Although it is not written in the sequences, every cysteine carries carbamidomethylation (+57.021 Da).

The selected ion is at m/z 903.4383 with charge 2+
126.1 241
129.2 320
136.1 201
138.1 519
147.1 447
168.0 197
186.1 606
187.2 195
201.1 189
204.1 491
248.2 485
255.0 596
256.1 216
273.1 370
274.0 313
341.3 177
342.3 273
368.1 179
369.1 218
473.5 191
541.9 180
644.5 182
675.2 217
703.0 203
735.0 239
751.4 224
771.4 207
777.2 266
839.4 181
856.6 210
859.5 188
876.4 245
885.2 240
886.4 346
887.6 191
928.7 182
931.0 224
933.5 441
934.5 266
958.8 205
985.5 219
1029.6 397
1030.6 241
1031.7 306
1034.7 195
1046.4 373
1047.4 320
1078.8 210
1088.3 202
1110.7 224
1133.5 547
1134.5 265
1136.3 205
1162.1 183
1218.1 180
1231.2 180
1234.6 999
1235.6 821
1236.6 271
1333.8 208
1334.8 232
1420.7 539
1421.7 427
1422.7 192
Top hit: none found

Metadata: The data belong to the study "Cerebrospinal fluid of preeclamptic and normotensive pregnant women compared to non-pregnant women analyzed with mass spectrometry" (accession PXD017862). The biological material was derived from Homo sapiens. Sample details: material: cerebrospinal fluid. Protease: trypsin. Fragmentation was carried out by HCD, with Orbitrap Fusion Lumos as the instrument. Expect fragment mass errors of up to 0.5 m/z.